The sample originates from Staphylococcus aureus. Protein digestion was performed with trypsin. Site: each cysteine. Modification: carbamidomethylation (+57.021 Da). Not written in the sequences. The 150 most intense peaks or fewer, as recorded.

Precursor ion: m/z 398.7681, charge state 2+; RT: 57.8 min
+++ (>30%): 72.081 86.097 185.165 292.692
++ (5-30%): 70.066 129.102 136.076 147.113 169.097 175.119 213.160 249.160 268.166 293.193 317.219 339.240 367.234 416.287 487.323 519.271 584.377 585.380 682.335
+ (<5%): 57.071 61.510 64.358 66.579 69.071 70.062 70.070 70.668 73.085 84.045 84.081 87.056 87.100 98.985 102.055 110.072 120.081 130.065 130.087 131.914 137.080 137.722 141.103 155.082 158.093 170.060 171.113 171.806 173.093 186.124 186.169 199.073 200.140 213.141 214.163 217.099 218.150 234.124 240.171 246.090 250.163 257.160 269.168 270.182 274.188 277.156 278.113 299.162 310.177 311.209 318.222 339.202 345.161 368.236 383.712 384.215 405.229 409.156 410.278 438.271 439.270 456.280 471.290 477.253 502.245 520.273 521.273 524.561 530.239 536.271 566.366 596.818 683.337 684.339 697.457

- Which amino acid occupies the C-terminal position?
  K (lysine).

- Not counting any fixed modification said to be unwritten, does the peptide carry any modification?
  The answer is no.

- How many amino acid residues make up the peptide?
  Number of residues: 8.

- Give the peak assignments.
  y1 +K = 147.113, y2 +A = 218.150, y3 +V = 317.219, y4 +V = 416.287, y5 +A = 487.323, y6 +P = 584.377, y6 2+ = 292.692, y7 +L = 697.457, b2 +VL = 213.160, y1-H2O = 129.102, y1-NH3 = 130.087, y2-H2O = 200.140, a2 = 185.165, internal-PA-CO = 141.103, internal-PA = 169.097, internal-AV = 171.113, internal-PAV = 268.166, internal-AVV = 270.182, internal-PAVV = 367.234, internal-PAVVA = 438.271, imm(P) = 70.066, imm(V) = 72.081, imm(K-NH3) = 84.081, imm(L/I) = 86.097, imm(V) isotope = 73.085, imm(L/I) isotope = 87.100, a2 isotope = 186.169, b2 isotope = 214.163, internal-PAV isotope = 269.168, y6 2+ isotope = 293.193, y3 isotope = 318.222, internal-PAVV isotope = 368.236, y6 isotope = 585.380

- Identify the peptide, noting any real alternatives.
  VLPAVVAK
Confidence: 0.99

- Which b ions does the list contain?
  b2.

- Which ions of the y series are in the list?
  y1, y2, y3, y4, y5, y6 and y7.

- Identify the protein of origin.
  Iron citrate ABC transporter substrate-binding protein (D7S40_09445, A0A641A761), residues 196 to 203; number of other genes with the same peptide: 8.

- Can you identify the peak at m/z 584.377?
  m/z 584.377 is due to y6, that is, the last 6 residues (PAVVAK), charge 1+.